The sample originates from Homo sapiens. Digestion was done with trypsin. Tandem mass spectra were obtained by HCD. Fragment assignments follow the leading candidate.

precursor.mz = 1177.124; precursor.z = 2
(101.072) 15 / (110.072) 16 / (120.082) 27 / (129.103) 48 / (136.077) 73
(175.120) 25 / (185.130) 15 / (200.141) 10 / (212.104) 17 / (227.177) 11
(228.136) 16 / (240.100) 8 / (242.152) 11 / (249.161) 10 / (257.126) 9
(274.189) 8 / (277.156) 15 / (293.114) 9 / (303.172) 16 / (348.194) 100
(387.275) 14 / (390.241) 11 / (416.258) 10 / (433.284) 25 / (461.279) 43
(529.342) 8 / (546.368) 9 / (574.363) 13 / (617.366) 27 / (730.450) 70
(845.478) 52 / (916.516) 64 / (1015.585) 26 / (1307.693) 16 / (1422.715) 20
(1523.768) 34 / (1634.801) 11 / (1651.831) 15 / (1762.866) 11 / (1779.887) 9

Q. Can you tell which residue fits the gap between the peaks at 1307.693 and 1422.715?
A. It works out to 115.022, which fits aspartate (D) (residue mass 115.027).

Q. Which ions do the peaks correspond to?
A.
175.120 → y1+
274.189 → y2+
387.275 → y3+
617.366 → y5+
730.450 → y6+
845.478 → y7+
916.516 → y8+
1015.585 → y9+
1307.693 → y11+
1422.715 → y12+
1523.768 → y13+
1651.831 → y14+
1779.887 → y15+
185.130 → b2+
348.194 → b3+
461.279 → b4+
574.363 → b5+
1634.801 → y14-NH3+
1762.866 → y15-NH3+
433.284 → a4+
546.368 → a5+
227.177 → int LL
242.152 → int LQ
249.161 → int YL-CO
257.126 → int QQ
277.156 → int YL
293.114 → int EY
390.241 → int YLL
101.072 → imm. Q
136.077 → imm. Y

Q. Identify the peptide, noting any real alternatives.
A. LAYLLQQTDEYVAN(deam)LTELVR [confident]